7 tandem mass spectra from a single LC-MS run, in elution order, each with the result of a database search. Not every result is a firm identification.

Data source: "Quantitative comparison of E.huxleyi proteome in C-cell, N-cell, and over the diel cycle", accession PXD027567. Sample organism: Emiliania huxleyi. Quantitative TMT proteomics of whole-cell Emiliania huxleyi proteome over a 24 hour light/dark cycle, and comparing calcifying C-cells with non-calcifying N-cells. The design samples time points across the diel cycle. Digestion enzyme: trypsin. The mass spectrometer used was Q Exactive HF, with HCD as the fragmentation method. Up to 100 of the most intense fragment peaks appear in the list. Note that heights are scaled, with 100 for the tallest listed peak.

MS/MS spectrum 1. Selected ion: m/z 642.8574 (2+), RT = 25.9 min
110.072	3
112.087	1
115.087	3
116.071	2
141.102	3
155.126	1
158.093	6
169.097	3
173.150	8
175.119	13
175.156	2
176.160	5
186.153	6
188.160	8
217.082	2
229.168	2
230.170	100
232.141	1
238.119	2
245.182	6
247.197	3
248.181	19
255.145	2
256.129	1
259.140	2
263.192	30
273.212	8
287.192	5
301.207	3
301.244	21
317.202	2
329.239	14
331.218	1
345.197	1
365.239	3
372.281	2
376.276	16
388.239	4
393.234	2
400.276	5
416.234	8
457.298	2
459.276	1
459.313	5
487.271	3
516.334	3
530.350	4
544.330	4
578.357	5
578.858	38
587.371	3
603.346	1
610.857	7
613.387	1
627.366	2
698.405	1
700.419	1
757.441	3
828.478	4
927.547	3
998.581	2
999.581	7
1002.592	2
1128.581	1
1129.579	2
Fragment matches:
ion	m/z
y1 +K(tmt)	376.276
b1 +(tmt)-G	287.192
b2 +E	416.234
b3 +A	487.271
a2	388.239
a3	459.276
tag ion	230.170
Leading candidate: (tmt)-GEASGGGYK(tmt) at M+1
Probability: 30%
Lower-ranked matches: something unlisted (prob. 70%)

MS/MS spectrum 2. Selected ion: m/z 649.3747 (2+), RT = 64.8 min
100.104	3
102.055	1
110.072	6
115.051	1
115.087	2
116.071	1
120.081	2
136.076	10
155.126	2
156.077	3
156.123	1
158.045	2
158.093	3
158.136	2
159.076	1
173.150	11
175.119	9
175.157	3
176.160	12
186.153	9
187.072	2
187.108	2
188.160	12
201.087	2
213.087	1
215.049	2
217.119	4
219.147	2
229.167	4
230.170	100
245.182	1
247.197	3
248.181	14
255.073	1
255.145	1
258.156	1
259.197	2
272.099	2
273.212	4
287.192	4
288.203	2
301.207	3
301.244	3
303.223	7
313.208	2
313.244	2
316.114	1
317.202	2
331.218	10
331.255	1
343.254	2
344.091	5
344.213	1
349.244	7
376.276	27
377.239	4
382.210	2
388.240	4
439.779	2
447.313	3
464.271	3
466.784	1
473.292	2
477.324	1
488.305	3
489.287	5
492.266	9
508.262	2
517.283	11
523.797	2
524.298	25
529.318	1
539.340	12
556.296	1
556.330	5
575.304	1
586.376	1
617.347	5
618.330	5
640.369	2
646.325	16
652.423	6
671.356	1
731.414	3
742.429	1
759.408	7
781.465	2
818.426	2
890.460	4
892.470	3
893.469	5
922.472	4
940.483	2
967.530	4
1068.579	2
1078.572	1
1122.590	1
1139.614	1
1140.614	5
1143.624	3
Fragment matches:
ion	m/z
y1 +K(tmt)	376.276
y2 +Y	539.340
y3 +L	652.423
y4 +E	781.465
y6 +GE	967.530
b1 +(tmt)-T	331.218
b2 +G	388.240
b3 +E	517.283
b4 +E	646.325
b5 +L	759.408
b6 +Y	922.472
a1	303.223
a3	489.287
a4	618.330
a5	731.414
prec-H2O++	640.369
int(GEE)	316.114
immonium E	102.055
immonium Y	136.076
tag ion	230.170
Leading candidate: (tmt)-TGEELYK(tmt)
Probability: 99%
Lower-ranked matches: none in contention
Calculated monoisotopic mass: 1296.7331 Da
Backbone bonds with an ion: 6 of 6
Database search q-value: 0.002

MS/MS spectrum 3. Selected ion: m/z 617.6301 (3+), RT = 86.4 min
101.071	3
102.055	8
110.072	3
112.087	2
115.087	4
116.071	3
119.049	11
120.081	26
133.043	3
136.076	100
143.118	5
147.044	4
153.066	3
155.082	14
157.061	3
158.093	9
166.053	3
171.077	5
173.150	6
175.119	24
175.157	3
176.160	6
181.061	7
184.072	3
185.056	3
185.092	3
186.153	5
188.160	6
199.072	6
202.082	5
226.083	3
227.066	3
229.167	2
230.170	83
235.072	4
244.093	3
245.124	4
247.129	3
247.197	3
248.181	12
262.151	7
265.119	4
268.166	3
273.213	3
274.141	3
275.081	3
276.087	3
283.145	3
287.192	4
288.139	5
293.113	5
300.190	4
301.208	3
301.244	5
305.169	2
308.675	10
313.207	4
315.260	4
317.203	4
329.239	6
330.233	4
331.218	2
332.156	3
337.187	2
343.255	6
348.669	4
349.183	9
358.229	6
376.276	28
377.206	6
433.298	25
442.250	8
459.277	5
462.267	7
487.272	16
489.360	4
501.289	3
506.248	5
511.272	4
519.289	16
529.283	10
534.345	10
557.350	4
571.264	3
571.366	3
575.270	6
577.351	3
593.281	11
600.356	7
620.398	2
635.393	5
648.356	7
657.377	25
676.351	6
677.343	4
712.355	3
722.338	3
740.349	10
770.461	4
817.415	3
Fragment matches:
ion	m/z
y1 +R	175.119
y2 +S	262.151
y3 +S	349.183
y4 +L	462.267
y5 +G	519.289
y6++ +P	308.675
y8 +SN	817.415
b1 +(tmt)-M(ox)	377.206
b2 +E	506.248
b3 +S	593.281
b4 +F	740.349
y1-NH3	158.093
y2-NH3	245.124
y3-NH3	332.156
b2-CH4SO	442.250
b3-CH4SO	529.283
b3-H2O	575.270
b4-CH4SO	676.351
b4-H2O	722.338
a4	712.355
int(PGL)	268.166
immonium E	102.055
immonium R-NH3	112.087
immonium F	120.081
immonium Y	136.076
tag ion	230.170
Leading candidate: (tmt)-M(ox)ESFYESNPGLSSR at M+2
Probability: 99%
Lower-ranked matches: none in contention
Calculated monoisotopic mass: 1847.8563 Da
Backbone bonds with an ion: 11 of 13
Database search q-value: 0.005

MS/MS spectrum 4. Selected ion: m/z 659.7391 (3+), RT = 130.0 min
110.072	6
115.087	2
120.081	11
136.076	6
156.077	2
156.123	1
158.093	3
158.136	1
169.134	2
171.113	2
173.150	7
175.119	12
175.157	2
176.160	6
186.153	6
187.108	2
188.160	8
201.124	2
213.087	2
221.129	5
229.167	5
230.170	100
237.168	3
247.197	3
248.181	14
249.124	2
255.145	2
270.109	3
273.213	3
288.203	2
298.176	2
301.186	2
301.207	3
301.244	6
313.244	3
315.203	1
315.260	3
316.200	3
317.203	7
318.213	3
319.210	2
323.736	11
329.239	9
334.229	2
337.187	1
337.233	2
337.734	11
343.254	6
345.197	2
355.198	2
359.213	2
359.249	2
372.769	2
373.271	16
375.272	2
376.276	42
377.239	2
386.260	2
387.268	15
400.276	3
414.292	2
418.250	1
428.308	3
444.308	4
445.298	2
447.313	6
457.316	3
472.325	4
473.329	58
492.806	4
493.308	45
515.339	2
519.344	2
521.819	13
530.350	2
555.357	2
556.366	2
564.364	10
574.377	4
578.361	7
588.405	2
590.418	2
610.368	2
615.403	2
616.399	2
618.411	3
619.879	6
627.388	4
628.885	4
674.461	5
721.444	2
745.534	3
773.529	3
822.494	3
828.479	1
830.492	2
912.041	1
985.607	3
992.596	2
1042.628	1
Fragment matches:
ion	m/z
y1 +K(tmt)	376.276
y2 +P	473.329
y2++	237.168
y3 +T	574.377
y4 +F	721.444
y5 +T	822.494
y7 +GI	992.596
b1 +(tmt)-S	317.203
b2 +K(tmt)	674.461
b2++	337.734
b3 +V	773.529
b3++	387.268
b5 +PN(deam)	985.607
b5++	493.308
b6 +G	1042.628
b6++	521.819
b7++ +I	578.361
b8++ +T	628.885
y1-NH3	359.249
y3-H2O	556.366
b8-H2O++	619.879
a3	745.534
int(GI)	171.113
int(PN(deam))	213.087
int(TF-CO)	221.129
int(TF)	249.124
int(PN(deam)G)	270.109
immonium F	120.081
tag ion	230.170
Leading candidate: (tmt)-SK(tmt)VPN(deam)GITFTPK(tmt)
Probability: 98%
Lower-ranked matches: none in contention
Calculated monoisotopic mass: 1976.1915 Da
Backbone bonds with an ion: 10 of 11
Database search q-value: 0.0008

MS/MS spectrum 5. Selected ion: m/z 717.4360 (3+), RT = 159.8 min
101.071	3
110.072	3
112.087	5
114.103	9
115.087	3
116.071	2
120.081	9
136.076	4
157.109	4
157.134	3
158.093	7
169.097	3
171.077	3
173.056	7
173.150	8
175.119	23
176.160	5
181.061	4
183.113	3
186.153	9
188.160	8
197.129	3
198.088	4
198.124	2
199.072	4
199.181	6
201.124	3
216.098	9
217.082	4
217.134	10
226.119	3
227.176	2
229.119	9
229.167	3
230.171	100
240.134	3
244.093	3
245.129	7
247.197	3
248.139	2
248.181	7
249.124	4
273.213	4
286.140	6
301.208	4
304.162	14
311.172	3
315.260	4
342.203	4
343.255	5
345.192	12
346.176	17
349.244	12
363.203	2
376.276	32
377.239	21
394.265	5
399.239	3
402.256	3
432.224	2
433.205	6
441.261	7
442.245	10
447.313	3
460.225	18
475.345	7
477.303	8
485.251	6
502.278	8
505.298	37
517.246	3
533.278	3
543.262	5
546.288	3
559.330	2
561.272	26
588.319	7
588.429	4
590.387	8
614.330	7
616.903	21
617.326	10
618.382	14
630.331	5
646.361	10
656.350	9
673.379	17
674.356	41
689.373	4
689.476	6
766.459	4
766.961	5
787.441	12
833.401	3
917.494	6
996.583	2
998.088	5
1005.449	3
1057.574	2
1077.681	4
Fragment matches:
ion	m/z
y1 +K(tmt)	376.276
y2 +V	475.345
y3 +L	588.429
y4 +T	689.476
y7++ +GK(tmt)E	616.903
y10++ +PSD	766.459
b1 +(tmt)-F	377.239
b2 +Q	505.298
b3 +L	618.382
b6 +PSD	917.494
a1	349.244
a2	477.303
a3	590.387
immonium Q	101.071
immonium F	120.081
tag ion	230.171
y10++ M+1	766.961
Leading candidate: (tmt)-FQLPSDGK(tmt)ETLVK(tmt) at M+1
Probability: 99%
Lower-ranked matches: none in contention
Calculated monoisotopic mass: 2148.2763 Da
Backbone bonds with an ion: 8 of 12
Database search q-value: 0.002

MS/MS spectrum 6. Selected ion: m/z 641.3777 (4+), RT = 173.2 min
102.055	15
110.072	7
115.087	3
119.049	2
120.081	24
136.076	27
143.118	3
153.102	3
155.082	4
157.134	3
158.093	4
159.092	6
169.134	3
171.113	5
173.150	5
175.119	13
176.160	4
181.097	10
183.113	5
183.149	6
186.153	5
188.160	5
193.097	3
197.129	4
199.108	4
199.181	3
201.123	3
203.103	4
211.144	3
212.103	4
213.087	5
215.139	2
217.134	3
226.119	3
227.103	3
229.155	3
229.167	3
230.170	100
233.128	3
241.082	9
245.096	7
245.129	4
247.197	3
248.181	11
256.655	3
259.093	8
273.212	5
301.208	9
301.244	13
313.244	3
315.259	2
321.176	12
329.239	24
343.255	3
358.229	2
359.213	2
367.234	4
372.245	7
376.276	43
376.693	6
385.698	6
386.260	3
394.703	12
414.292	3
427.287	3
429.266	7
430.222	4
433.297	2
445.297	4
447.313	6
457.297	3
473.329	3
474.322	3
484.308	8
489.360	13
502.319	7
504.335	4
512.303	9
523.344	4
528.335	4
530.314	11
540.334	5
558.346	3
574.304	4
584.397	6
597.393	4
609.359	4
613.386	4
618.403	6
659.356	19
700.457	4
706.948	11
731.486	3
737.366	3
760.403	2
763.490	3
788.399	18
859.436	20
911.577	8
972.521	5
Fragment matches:
ion	m/z
y1 +K(tmt)	376.276
y2 +I	489.360
y3 +E	618.403
y4 +L	731.486
b1 +(tmt)-A	301.208
b2 +A	372.245
b3 +G	429.266
b4 +T	530.314
b5 +E	659.356
b6 +E	788.399
b7 +A	859.436
b8 +L	972.521
y6-CH4SO	911.577
b4-H2O	512.303
a1	273.212
a4	502.319
a6	760.403
immonium E	102.055
tag ion	230.170
Leading candidate: (tmt)-AAGTEEALLGSK(tmt)PM(ox)LEIK(tmt) at M+1
Probability: 98%
Lower-ranked matches: none in contention
Calculated monoisotopic mass: 2560.4755 Da
Backbone bonds with an ion: 12 of 17
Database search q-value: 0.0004

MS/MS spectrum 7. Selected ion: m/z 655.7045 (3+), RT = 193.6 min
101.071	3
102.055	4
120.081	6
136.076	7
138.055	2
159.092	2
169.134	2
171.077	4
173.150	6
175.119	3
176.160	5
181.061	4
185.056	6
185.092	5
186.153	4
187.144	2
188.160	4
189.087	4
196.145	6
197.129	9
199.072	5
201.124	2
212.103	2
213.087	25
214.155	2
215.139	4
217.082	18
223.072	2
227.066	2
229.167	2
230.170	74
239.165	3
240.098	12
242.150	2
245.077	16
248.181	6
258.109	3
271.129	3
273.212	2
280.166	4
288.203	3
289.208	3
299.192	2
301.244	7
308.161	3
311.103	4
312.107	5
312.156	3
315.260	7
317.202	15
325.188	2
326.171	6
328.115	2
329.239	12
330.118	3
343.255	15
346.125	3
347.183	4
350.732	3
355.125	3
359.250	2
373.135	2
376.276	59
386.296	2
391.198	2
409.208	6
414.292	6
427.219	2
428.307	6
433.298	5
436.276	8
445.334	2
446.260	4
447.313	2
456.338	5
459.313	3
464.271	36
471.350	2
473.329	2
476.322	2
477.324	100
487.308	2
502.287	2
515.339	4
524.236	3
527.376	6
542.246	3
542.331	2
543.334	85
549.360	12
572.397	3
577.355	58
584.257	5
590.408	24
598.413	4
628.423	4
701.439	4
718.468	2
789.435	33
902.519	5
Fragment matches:
ion	m/z
y1 +K(tmt)	376.276
y2 +T	477.324
y2++	239.165
y3 +I	590.408
y4 +Q	718.468
b1 +(tmt)-S	317.202
b2 +F	464.271
b3 +L	577.355
b5 +PD	789.435
b6 +L	902.519
y1-NH3	359.250
y2-H2O	459.313
y3-H2O	572.397
y4-NH3	701.439
y4-H2O++	350.732
b2-H2O	446.260
a1	289.208
a2	436.276
a3	549.360
int(PD-CO)	185.092
int(LT-CO)	187.144
int(TD-CO)	189.087
int(LT-H2O)	197.129
int(TD-H2O)	199.072
int(PD)	213.087
int(QI-CO)	214.155
int(LT)	215.139
int(TD)	217.082
int(DE-H2O)	227.066
int(EQ-H2O)	240.098
int(QI)	242.150
int(DE)	245.077
int(EQ)	258.109
int(LPD)	326.171
int(TDE-H2O)	328.115
int(TDE)	346.125
int(DEQ-H2O)	355.125
int(DEQ)	373.135
int(PDLT)	427.219
int(PDLTD)	542.246
immonium Q	101.071
immonium E	102.055
immonium F	120.081
tag ion	230.170
Leading candidate: (tmt)-SFLPDLTDEQITK(tmt)
Probability: 99%
Lower-ranked matches: none in contention
Calculated monoisotopic mass: 1964.0872 Da
Backbone bonds with an ion: 9 of 12
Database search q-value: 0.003